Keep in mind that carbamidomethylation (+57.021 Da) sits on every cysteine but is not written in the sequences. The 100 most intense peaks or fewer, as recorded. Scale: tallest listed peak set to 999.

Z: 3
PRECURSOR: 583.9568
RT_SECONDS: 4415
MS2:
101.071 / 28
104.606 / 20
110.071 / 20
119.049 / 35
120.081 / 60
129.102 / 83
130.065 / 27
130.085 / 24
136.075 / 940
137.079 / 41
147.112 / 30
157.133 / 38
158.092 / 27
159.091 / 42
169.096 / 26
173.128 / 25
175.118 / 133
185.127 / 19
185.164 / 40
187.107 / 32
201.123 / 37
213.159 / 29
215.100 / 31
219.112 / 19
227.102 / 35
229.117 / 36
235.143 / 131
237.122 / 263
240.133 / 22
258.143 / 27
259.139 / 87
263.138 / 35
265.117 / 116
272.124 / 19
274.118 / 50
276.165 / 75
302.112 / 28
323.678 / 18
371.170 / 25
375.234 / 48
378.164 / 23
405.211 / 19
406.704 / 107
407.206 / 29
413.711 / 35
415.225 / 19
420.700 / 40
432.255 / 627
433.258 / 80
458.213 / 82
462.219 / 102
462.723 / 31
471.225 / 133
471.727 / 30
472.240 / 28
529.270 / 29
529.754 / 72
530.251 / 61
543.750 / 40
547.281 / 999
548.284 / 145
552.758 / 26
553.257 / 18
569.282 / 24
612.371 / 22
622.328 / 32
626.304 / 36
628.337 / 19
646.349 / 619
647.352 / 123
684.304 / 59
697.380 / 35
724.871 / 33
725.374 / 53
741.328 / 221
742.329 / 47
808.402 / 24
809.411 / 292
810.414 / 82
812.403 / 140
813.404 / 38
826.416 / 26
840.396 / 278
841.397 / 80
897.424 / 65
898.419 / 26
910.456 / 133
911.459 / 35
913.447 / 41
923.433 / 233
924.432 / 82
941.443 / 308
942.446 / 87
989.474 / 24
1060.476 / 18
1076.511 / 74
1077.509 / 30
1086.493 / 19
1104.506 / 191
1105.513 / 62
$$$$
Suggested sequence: DWRPEGVTYVDGVTR
P(correct): 99%
Modifications: none | Molecular formula: C77H116N22O25 | Calculated mass: 1748.8482 Da | Protein: TBCC domain-containing protein 1 (AXG93_3661s1320, A0A176VKM6) | Neutral mass: 1748.849 Da | Residues whose order the peaks leave open: D1-W2, P4-E5
Peaks accounted for:
m/z 175.12: y1
m/z 276.17: y2
m/z 375.23: y3
m/z 432.26: y4
m/z 547.28: y5
m/z 646.35: y6
m/z 323.68: y6^2
m/z 809.41: y7
m/z 405.21: y7^2
m/z 910.46: y8
m/z 724.87: y13^2
m/z 302.11: b2
m/z 458.21: b3
m/z 684.30: b5
m/z 741.33: b6
m/z 371.17: b6^2
m/z 840.40: b7
m/z 420.70: b7^2
m/z 941.44: b8
m/z 471.23: b8^2
m/z 1104.51: b9
m/z 552.76: b9^2
m/z 158.09: y1-17
m/z 259.14: y2-17
m/z 415.23: y4-17
m/z 529.27: y5-18
m/z 628.34: y6-18
m/z 923.43: b8-18
m/z 462.22: b8-18^2
m/z 1086.49: b9-18
m/z 543.75: b9-18^2
m/z 274.12: a2
m/z 812.40: a7
m/z 913.45: a8
m/z 1076.51: a9
m/z 173.13: int. VT-28
m/z 187.11: int. VD-28
m/z 201.12: int. VT
m/z 215.10: int. VD
m/z 227.10: int. PE
m/z 235.14: int. YV-28
m/z 237.12: int. TY-28
m/z 240.13: int. GVT-18
m/z 258.14: int. GVT
m/z 263.14: int. YV
m/z 265.12: int. TY
m/z 272.12: int. VDG
m/z 378.16: int. YVD
m/z 569.28: int. WRPE
m/z 136.08: Imm-Y
m/z 159.09: Imm-W
m/z 137.08: Imm-Y+i
m/z 433.26: y4+i
m/z 462.72: b8-18^2+i
m/z 471.73: b8^2+i
m/z 548.28: y5+i
m/z 553.26: b9^2+i
m/z 647.35: y6+i
m/z 725.37: y13^2+i
m/z 742.33: b6+i
m/z 810.41: y7+i
m/z 813.40: a7+i
m/z 841.40: b7+i
m/z 911.46: y8+i
m/z 924.43: b8-18+i
m/z 942.45: b8+i
m/z 1077.51: a9+i
m/z 1105.51: b9+i

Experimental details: Sample source (organism): Marchantia polymorpha. Recorded for this sample: run type: fraction series; material: thallus with rhizoids; pooled conditions: Tak-1, Tak-2, Mpfer-1, Mpmri-1; extract: strong cation exchange fractionation; fraction: SCX fraction 8. The proteins had been digested by trypsin. Measured on Q Exactive Plus (HCD).